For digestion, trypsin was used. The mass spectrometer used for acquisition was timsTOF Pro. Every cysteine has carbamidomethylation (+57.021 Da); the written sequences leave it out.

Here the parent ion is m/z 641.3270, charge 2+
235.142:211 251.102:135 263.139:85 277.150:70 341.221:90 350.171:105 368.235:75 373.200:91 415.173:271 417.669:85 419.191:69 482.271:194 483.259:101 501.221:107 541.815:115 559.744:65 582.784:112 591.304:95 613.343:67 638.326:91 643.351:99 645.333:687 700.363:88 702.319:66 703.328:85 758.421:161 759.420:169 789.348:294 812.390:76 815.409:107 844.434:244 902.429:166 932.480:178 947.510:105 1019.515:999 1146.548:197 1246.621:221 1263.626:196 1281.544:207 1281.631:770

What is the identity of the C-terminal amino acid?
Valine [V].

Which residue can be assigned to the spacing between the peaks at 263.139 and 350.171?
The two peaks differ by 87.032; this matches serine (S), residue mass 87.032.

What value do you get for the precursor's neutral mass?
1280.639 Da, obtained as 2 × (m/z − 1.00728).

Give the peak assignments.
368.235 y(3) +HLV | 482.271 y(4) +N | 645.333 y(5) +Y | 758.421 y(6) +I | 932.480 y(8) +SS | 1019.515 y(9) +S | 263.139 b(2) +VY | 350.171 b(3) +S | 582.784 b(10)++ | 419.191 b(4)-H2O | 1146.548 b(10)-H2O | 235.142 a(2) | 251.102 internal-YS | 415.173 internal-YNH

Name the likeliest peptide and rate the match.
VYSSSIYNHLV
Conf.: 99%
Other contenders: -